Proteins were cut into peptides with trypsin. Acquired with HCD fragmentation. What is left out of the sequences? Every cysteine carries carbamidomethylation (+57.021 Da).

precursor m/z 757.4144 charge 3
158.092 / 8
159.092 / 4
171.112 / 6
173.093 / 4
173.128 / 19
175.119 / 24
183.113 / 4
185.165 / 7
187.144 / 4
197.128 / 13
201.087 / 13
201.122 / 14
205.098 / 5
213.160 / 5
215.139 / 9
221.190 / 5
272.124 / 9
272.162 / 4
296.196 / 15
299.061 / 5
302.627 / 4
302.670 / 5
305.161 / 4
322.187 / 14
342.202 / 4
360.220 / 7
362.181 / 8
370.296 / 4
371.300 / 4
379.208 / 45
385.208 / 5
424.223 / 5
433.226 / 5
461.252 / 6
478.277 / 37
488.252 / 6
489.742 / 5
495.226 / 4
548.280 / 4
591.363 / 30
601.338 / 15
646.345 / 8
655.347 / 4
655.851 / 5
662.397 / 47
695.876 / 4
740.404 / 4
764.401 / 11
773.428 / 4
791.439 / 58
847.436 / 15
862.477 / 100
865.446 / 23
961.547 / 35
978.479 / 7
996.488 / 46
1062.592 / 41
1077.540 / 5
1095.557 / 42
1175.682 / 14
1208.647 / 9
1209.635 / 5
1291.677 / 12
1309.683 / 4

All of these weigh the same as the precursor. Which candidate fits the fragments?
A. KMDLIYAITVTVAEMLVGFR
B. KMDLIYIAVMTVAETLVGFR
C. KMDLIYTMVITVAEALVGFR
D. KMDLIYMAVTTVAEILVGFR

C, that is, KMDLIYTMVITVAEALVGFR. The number of matched b and y ions is 8 for A, 8 for B, 23 for C and 8 for D.

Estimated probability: 99%
Explained peaks: 158.092: y1-NH3 | 171.112: int. VA | 173.093: int. AE-CO | 173.128: int. TV-CO | 175.119: y1 | 183.113: int. TV-H2O | 185.165: int. VI-CO | 187.144: int. IT-CO | 197.128: int. IT-H2O | 201.087: int. AE | 201.122: int. TV | 205.098: int. GF | 213.160: int. VI | 215.139: int. IT | 272.124: int. AEA | 272.162: int. TVA | 305.161: y2-NH3 | 322.187: y2 | 342.202: int. DLI | 362.181: y3-NH3 | 379.208: y3 | 385.208: int. AEAL | 424.223: b7-H2O(2+) | 433.226: b7(2+) | 461.252: y4-NH3 | 478.277: y4 | 488.252: b4 | 489.742: b8-H2O(2+) | 495.226: int. YTMV | 548.280: b9(2+) | 591.363: y5 | 601.338: b5 | 646.345: b11-H2O(2+) | 655.347: b11(2+) | 655.851: b11(2+) 13C | 662.397: y6 | 695.876: b12-H2O(2+) | 740.404: b13(2+) | 764.401: b6 | 773.428: y7-H2O | 791.439: y7 | 847.436: b7-H2O | 862.477: y8 | 865.446: b7 | 961.547: y9 | 978.479: b8-H2O | 996.488: b8 | 1062.592: y10 | 1077.540: b9-H2O | 1095.557: b9 | 1175.682: y11 | 1208.647: b10 | 1291.677: b11-H2O | 1309.683: b11